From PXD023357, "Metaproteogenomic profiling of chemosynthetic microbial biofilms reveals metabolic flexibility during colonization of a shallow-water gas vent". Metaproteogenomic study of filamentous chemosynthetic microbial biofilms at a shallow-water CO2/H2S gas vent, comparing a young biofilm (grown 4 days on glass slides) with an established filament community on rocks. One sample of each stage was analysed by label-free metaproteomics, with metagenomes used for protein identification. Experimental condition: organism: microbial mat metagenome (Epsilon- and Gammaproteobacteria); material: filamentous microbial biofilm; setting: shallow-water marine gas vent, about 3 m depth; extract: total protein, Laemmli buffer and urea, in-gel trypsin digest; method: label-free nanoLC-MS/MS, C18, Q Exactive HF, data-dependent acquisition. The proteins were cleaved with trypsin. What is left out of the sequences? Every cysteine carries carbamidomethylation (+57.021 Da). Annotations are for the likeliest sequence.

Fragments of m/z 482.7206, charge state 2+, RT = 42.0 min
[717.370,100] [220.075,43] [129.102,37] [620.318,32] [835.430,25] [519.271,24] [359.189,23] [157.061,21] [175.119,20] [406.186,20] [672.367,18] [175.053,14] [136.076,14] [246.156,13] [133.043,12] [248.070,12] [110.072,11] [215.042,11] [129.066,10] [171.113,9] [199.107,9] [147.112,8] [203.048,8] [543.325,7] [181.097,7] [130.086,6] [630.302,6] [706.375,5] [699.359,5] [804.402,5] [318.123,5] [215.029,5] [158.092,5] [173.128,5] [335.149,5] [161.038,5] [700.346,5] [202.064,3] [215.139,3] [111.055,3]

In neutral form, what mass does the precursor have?
Subtract 1.00728 from the m/z and multiply the result by 2: 963.427 Da.

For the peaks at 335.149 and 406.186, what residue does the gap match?
The match is alanine (A): gap 71.037, residue mass 71.037.

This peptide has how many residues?
Residues: 8.

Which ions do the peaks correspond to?
133.04 (a1) | 158.09 (y1-NH3) | 171.11 (internal PT-CO) | 175.12 (y1) | 181.10 (internal PT-H2O) | 199.11 (internal PT) | 215.14 (internal TL) | 220.08 (a2) | 248.07 (b2) | 318.12 (y2-NH3) | 335.15 (y2) | 359.19 (y6++) | 406.19 (y3) | 519.27 (y4) | 620.32 (y5) | 699.36 (y6-H2O) | 700.35 (y6-NH3) | 717.37 (y6) | 804.40 (y7)

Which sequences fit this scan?
CSPTLACR, 0.99

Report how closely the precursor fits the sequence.
The expected m/z is 482.7206, making the error 0.0 ppm.

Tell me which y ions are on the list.
y1, y2, y3, y4, y5, y6 and y7.

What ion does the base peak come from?
The peak at m/z 717.370 belongs to y6, i.e. the last 6 residues (PTLACR), charge 1+.

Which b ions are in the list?
b2.